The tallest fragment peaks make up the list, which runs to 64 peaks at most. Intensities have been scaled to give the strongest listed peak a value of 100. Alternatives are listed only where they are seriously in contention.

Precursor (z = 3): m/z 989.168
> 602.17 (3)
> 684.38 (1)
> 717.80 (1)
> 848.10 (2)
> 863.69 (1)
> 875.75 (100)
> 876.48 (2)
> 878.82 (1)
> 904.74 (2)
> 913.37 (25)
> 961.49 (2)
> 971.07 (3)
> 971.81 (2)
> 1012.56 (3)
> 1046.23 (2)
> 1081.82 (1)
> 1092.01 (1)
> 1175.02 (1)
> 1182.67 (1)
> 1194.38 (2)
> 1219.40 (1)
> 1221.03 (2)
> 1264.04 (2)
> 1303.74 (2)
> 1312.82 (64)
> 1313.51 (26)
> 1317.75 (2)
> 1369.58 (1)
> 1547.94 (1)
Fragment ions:
961.49 → y19(2+)
1312.82 → y26(2+)
913.37 → y27(3+) +L
875.75 → b8
Best hit: DLLPSDM(+31.99)AVALLEAQAGTGHIIDPATSAR (confidence 0.35)
Measured neutral mass: 2964.482 Da

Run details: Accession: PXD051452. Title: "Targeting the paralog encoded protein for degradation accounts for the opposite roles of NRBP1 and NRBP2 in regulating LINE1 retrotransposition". Sample origin: Homo sapiens. Sample conditions: strain: MCF-7; material: cells; extract: immunoprecipitate, in-gel trypsin digest. Peptides were produced with trypsin as the protease. Fragment masses are of low resolution, good to about 0.5 m/z.